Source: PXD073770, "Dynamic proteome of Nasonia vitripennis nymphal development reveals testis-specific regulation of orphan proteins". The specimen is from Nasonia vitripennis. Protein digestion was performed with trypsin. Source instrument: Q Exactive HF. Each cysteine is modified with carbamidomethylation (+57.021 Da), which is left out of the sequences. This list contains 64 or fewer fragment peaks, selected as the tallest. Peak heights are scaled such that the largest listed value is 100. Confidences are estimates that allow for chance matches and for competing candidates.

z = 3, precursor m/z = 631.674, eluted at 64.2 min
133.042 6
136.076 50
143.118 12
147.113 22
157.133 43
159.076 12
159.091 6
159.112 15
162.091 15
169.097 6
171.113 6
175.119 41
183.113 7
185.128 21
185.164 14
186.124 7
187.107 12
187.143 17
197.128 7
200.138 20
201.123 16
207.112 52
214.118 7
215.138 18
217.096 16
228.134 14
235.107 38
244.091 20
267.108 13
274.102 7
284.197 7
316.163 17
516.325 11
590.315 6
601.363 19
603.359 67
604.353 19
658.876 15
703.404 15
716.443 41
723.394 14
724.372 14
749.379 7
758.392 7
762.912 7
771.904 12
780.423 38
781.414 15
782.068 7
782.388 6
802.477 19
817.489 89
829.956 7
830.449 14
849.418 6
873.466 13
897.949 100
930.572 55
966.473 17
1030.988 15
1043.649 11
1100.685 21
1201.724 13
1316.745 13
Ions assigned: 143.118 -> int(GL-CO) | 159.076 -> int(TG) | 159.112 -> int(SV-CO) | 169.097 -> int(SV-H2O) | 171.113 -> int(GL) | 175.119 -> y1 | 183.113 -> int(IS-H2O) | 186.124 -> int(VN-CO) | 187.107 -> int(SV) | 187.143 -> int(LT-CO) | 197.128 -> int(LT-H2O) | 201.123 -> int(IS) | 207.112 -> a2 | 214.118 -> int(VN) | 215.138 -> int(LT) | 217.096 -> b2-H2O | 235.107 -> b2 | 244.091 -> int(NE) | 274.102 -> int(DTG) | 284.197 -> int(GLL) | 316.163 -> b3-H2O | 516.325 -> y4 | 601.363 -> y11^2 | 603.359 -> y5 | 658.876 -> y12^2 | 716.443 -> y6 | 723.394 -> y13^2 | 771.904 -> y14-NH3^2 | 780.423 -> y14^2 | 817.489 -> y7 | 829.956 -> y15^2 | 873.466 -> y16^2 | 930.572 -> y8 | 1043.649 -> y9 | 1100.685 -> y10 | 1201.724 -> y11 | 1316.745 -> y12
Sequences that fit: {"FSVNEDTGLLTISNVKR": "99%"}
PTMs: none | Elemental formula: C82H137N23O28 | Calculated mass: 1892.0003 Da | Bonds covered: 14 of 16 | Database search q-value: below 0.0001 | Neutral mass: 1892.000 Da | Stretches of unproven order: N14-K16